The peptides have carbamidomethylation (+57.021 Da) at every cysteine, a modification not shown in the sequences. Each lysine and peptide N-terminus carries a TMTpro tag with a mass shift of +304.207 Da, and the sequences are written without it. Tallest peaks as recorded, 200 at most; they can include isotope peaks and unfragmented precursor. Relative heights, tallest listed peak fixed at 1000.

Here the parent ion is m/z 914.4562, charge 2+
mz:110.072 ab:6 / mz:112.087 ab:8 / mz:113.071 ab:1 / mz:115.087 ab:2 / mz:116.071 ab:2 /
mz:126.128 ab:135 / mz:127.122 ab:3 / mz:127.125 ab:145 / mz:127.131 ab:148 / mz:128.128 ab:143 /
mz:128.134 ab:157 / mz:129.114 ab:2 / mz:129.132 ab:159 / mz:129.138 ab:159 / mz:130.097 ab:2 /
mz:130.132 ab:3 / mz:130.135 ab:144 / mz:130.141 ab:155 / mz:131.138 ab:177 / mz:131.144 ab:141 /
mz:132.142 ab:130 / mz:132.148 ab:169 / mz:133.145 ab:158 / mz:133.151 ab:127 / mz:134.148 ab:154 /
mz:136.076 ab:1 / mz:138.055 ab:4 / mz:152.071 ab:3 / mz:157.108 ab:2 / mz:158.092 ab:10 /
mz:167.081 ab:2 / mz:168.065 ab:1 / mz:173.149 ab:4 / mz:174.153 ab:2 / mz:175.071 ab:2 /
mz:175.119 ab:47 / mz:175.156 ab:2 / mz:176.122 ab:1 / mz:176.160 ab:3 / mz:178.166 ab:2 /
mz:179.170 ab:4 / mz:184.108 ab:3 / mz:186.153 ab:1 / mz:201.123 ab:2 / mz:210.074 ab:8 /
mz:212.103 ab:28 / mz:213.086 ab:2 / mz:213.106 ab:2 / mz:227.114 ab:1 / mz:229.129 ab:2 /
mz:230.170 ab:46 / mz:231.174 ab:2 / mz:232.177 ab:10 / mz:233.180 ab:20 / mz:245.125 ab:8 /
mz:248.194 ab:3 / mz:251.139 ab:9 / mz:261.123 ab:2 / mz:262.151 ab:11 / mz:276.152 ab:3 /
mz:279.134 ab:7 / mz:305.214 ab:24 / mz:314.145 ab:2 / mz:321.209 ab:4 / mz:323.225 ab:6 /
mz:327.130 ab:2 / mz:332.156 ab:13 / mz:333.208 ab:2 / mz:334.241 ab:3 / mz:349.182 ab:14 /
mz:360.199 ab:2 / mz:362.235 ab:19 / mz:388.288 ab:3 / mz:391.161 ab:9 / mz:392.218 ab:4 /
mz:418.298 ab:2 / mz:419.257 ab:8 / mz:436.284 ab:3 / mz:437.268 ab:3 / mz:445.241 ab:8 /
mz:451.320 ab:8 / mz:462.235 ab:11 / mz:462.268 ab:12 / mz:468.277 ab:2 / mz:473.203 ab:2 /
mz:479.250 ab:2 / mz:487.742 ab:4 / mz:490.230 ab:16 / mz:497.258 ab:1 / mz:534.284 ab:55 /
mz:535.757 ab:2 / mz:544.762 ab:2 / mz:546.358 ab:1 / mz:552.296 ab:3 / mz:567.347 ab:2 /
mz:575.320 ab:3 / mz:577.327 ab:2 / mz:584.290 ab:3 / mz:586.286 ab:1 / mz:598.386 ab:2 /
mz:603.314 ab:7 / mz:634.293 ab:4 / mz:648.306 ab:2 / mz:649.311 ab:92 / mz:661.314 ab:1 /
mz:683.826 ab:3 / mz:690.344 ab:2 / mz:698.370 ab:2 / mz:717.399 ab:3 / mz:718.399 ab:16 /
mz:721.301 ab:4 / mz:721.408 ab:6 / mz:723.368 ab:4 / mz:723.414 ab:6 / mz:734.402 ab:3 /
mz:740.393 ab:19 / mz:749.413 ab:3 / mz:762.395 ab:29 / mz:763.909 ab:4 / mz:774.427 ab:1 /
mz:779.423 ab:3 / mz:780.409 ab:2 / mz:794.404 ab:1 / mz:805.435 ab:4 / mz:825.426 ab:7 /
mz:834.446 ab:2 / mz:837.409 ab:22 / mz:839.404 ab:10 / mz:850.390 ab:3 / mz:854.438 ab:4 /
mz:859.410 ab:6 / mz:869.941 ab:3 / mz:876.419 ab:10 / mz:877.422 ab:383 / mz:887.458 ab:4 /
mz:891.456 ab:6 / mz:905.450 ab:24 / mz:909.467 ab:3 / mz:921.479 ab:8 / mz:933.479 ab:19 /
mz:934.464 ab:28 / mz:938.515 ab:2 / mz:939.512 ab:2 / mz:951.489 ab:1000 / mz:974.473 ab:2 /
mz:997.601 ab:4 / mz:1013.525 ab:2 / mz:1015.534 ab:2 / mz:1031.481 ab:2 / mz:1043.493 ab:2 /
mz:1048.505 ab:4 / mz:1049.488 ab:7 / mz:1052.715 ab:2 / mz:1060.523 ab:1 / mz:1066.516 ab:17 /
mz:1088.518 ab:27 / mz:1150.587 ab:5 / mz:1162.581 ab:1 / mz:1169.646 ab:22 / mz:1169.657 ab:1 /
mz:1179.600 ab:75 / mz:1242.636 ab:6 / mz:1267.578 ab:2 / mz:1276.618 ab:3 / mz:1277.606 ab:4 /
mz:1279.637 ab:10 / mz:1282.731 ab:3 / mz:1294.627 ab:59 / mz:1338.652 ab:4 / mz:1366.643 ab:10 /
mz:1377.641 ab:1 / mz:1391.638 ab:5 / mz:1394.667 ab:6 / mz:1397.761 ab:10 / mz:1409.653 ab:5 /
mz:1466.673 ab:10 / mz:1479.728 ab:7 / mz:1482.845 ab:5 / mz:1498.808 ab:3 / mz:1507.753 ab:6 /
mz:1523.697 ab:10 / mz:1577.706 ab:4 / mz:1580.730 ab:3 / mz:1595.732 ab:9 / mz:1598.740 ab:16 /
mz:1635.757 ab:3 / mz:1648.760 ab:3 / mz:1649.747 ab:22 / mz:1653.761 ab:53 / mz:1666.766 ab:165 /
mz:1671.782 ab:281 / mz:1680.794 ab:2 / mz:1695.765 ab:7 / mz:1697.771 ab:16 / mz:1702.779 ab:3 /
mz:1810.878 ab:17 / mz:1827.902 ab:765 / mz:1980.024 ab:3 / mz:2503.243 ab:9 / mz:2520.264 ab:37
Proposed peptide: not identified
Observed mass: 1826.898 Da

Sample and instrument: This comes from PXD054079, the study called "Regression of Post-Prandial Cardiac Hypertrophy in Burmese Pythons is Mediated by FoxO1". Origin (species): Python bivittatus. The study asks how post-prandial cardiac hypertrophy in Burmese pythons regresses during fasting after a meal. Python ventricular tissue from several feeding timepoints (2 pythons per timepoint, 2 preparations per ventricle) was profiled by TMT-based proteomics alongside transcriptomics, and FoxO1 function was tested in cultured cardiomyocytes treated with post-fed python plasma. The sample: material: heart ventricle tissue; mixed: pooled feeding timepoints (TMT multiplex). Proteolysis: trypsin. Measured on Q Exactive HF-X. The peak lists were processed by MaxQuant, which moves fragments of known charge to their 1+ m/z.